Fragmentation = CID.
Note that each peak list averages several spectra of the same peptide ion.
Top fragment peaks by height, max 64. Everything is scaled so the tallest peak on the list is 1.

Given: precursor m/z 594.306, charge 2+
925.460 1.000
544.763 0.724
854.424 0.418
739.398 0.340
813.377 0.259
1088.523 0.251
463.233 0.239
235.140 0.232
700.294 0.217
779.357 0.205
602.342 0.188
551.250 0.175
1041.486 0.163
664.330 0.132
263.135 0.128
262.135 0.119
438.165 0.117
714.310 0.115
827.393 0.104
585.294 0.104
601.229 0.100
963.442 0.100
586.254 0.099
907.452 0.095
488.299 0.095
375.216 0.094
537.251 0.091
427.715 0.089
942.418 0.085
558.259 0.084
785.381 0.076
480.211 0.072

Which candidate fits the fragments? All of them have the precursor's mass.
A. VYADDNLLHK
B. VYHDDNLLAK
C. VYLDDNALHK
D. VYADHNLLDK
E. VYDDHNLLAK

D

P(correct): 99%
Fragment annotation:
y2+ +DK: 262.135
y3+ +L: 375.216
y4+ +L: 488.299
y5+ +N: 602.342
y6+ +H: 739.398
y7+ +D: 854.424
y7++: 427.715
y8+ +A: 925.460
y8++: 463.233
y9+ +Y: 1088.523
y9++: 544.763
b2+ +VY: 263.135
b5+ +ADH: 586.254
b6+ +N: 700.294
b7+ +L: 813.377
b9+ +LD: 1041.486
y8-H2O+: 907.452
a2+: 235.140
a5+: 558.259
a7+: 785.381
prec-H2O++: 585.294
int. ADHN: 438.165
int. DHNL: 480.211